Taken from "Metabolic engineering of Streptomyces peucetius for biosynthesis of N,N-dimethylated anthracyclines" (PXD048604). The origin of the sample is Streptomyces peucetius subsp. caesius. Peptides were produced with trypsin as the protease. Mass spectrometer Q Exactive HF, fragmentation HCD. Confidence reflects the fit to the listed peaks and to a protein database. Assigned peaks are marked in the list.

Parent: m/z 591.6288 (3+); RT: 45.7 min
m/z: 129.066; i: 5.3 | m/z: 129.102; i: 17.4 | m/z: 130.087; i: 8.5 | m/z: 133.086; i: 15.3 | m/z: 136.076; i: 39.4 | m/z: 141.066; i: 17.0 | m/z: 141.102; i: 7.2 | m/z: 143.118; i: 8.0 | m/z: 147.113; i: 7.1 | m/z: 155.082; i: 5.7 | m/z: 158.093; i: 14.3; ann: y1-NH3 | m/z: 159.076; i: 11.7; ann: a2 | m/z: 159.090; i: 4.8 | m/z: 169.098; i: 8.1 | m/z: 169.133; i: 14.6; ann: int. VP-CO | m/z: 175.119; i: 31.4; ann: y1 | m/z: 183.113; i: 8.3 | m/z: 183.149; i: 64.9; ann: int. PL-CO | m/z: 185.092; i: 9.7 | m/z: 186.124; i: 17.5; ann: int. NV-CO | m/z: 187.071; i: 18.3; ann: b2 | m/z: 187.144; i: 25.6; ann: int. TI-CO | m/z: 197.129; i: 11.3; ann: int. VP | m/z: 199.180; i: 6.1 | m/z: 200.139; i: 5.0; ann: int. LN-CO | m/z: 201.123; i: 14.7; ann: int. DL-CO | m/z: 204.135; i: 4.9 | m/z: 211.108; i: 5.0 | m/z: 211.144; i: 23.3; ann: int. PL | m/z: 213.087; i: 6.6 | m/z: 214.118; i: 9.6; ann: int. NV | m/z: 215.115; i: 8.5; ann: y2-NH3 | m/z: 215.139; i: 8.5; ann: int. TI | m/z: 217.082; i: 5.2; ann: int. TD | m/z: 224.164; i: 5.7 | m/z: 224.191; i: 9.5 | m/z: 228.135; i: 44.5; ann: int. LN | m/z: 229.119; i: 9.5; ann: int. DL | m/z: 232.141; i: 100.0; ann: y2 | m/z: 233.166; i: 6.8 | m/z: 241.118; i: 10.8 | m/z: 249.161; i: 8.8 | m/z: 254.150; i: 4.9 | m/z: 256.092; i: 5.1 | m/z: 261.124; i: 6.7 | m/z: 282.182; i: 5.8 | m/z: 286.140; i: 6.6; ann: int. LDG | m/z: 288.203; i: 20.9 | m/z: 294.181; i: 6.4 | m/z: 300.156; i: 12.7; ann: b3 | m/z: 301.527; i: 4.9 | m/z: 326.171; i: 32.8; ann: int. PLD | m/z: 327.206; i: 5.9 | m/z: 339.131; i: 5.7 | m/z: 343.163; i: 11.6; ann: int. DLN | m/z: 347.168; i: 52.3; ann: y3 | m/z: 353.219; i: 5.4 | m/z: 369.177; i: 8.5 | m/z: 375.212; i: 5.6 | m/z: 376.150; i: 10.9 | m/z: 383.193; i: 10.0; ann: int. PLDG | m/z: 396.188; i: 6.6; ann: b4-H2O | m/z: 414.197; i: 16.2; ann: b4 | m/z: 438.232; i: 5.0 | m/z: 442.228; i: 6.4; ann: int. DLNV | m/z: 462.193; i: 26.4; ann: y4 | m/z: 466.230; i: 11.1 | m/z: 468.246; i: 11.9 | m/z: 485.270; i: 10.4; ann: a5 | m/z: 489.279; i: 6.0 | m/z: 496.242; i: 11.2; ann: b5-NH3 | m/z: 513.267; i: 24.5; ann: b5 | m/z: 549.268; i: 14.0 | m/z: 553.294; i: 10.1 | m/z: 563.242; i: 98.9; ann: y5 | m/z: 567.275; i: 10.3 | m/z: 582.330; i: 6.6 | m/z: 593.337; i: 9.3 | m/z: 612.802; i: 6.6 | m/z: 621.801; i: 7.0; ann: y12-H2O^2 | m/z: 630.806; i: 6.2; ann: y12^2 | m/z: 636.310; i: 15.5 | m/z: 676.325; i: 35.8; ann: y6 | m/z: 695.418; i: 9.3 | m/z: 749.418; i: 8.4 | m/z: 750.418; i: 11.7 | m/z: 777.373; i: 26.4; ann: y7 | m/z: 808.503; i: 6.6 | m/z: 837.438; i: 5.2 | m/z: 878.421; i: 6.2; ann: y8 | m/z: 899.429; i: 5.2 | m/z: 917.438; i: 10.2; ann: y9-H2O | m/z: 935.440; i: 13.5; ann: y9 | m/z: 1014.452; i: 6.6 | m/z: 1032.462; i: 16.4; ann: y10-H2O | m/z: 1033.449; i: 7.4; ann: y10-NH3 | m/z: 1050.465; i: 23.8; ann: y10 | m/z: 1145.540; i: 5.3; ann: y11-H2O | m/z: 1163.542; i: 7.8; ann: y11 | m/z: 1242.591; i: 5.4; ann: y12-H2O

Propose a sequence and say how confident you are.
ADLNVPLDGTTITDDGR
Estimated confidence: near certain, 99%

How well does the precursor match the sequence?
From the calculated m/z, 591.6269, an error of +3.2 ppm follows.

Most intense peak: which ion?
m/z 232.141 is y2: the last 2 residues (GR), charge 1+.

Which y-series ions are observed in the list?
y1, y2, y3, y4, y5, y6, y7, y8, y9, y10, y11 and y12.